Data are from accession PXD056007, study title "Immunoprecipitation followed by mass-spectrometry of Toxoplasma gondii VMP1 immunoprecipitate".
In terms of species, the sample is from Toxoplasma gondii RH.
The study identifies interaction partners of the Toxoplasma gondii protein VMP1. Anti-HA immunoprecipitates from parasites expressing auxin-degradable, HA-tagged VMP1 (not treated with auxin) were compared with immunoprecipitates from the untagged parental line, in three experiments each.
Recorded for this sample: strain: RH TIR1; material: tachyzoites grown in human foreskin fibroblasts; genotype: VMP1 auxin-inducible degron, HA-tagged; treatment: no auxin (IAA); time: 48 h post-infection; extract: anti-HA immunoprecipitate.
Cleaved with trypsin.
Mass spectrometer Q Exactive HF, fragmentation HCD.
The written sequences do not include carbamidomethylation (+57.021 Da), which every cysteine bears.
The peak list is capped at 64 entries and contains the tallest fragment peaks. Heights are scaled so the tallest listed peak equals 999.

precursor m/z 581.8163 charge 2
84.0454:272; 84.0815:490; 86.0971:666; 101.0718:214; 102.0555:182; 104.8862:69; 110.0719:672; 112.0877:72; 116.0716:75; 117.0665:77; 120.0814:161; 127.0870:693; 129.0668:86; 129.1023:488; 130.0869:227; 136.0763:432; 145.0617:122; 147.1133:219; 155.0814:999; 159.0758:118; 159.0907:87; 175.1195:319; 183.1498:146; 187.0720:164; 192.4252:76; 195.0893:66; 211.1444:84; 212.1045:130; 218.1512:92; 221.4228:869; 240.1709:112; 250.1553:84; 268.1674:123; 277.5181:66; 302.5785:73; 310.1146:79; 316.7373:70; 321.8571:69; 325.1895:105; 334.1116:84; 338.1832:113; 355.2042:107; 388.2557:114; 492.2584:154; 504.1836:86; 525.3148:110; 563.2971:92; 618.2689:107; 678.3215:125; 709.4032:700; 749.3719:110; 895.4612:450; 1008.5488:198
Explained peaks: 147.1133 y1 | 218.1512 y2 | 388.2557 y4 | 525.3148 y5 | 709.4032 y7 | 355.2042 y7^2 | 895.4612 y9 | 1008.5488 y10 | 155.0814 b2 | 268.1674 b3 | 325.1895 b4 | 129.1023 y1-H2O | 130.0869 y1-NH3 | 250.1553 b3-H2O | 127.0870 a2 | 240.1709 a3 | 159.0758 internal GE-CO | 183.1498 internal PL-CO | 187.0720 internal GE | 195.0893 internal HG | 211.1444 internal PL | 492.2584 internal PSHGI | 563.2971 internal PSHGIA | 84.0454 imm(E-H2O) | 84.0815 imm(K-NH3) | 86.0971 imm(L/I) | 102.0555 imm(E) | 110.0719 imm(H)
Likeliest peptide: GPLGEPSHGIAK (secure, 99%)
Theoretical neutral mass: 1161.6142 Da
Precursor error: +3.3 ppm
Protein match: Inhibitor of STAT1-dependent transcription TgIST (TGRH88_087790, A0A7J6KA90)
Residues: 612-623